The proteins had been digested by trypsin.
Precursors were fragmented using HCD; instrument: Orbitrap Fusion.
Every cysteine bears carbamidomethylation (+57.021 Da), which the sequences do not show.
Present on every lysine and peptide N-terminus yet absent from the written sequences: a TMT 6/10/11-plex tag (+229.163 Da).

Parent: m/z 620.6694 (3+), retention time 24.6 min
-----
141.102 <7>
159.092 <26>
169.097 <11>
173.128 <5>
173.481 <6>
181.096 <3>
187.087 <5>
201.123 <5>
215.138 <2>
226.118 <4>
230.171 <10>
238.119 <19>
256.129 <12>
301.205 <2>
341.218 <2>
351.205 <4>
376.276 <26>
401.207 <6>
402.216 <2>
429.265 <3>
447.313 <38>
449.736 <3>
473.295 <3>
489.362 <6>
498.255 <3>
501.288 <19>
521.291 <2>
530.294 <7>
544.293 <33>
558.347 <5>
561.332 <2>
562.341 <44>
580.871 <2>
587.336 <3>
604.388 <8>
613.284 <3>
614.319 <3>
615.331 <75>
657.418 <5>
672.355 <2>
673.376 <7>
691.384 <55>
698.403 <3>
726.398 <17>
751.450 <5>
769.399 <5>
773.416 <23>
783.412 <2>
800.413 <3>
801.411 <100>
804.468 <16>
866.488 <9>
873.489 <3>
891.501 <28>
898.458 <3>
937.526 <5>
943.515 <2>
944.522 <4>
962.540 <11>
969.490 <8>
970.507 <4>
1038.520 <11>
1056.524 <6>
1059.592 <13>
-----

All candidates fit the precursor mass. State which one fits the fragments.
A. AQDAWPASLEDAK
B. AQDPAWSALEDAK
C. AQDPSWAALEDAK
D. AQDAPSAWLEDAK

AQDAWPASLEDAK, labeled A. Number of matched b and y ions: 16 for A, 11 for B, 9 for C and 10 for D.

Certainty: firm
Peak annotations:
* 141.102 = PA-CO internal
* 159.092 = Imm-W
* 169.097 = PA internal
* 173.128 = SL-CO internal
* 201.123 = SL internal
* 230.171 = whole tag
* 238.119 = PAS-H2O internal
* 256.129 = PAS internal
* 301.205 = b1
* 376.276 = y1
* 401.207 = ASLE internal
* 429.265 = b2
* 447.313 = y2
* 498.255 = PASLE internal
* 521.291 = y8-H2O 2+
* 530.294 = y8 2+
* 544.293 = b3
* 562.341 = y3
* 587.336 = a4
* 613.284 = PASLED internal
* 615.331 = b4
* 673.376 = y4-H2O
* 691.384 = y4
* 773.416 = a5
* 801.411 = b5
* 804.468 = y5
* 873.489 = y6-H2O
* 891.501 = y6
* 898.458 = b6
* 944.522 = y7-H2O
* 962.540 = y7
* 1038.520 = b8-H2O
* 1056.524 = b8
* 1059.592 = y8